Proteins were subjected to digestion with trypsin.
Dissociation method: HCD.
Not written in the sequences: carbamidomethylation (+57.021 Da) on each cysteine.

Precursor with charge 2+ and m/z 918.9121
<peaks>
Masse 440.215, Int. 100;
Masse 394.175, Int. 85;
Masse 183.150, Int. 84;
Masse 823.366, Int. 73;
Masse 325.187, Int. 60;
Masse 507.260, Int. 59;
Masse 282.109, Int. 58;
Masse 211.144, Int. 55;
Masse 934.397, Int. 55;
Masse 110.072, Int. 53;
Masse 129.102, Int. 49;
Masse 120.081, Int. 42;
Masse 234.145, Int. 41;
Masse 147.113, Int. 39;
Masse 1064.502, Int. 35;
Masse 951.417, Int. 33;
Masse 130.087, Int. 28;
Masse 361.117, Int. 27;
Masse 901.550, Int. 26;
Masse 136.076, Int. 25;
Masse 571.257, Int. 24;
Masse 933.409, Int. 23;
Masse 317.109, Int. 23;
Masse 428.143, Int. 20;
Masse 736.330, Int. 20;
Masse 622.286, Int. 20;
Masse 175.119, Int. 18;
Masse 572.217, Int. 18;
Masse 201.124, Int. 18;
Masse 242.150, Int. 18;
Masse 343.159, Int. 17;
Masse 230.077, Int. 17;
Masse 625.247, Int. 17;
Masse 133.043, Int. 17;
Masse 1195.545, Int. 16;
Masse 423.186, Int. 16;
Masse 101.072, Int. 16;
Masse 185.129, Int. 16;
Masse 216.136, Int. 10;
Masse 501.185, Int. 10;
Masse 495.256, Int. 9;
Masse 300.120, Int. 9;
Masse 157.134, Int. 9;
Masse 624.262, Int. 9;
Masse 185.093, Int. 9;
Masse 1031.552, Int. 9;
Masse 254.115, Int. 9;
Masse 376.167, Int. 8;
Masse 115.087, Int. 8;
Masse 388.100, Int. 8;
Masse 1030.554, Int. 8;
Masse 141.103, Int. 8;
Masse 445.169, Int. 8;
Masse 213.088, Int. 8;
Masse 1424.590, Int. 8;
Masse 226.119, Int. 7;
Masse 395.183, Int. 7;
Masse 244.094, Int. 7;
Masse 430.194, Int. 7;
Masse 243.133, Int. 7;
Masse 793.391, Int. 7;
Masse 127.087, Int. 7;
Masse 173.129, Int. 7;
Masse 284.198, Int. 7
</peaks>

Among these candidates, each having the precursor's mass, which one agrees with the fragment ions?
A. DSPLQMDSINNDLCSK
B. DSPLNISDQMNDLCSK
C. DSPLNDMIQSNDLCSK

Choice C (DSPLNDMIQSNDLCSK). In terms of matched b and y ions, the counts are 8 for A, 8 for B and 11 for C.

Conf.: very strong, 99%
Interpreted peaks:
101.072  Imm-Q
129.102  y1-18
130.087  y1-17
133.043  Imm-C(cam)
147.113  y1
183.150  int(PL-28)
185.093  int(SP)
211.144  int(PL)
216.136  y2-18
230.077  int(ND)
234.145  y2
242.150  int(IQ)
282.109  b3-18
300.120  b3
317.109  int(SND)
325.187  int(PLN)
343.159  int(LND)
361.117  int(NDM)
376.167  y3-18
394.175  y3
430.194  int(SNDL)
440.215  int(PLND)
445.169  int(QSND)
507.260  y4
571.257  int(PLNDM)
622.286  y5
624.262  b6-18
625.247  b6-17
736.330  y6
823.366  y7
933.409  y8-18
934.397  y8-17
951.417  y8
1064.502  y9
1195.545  y10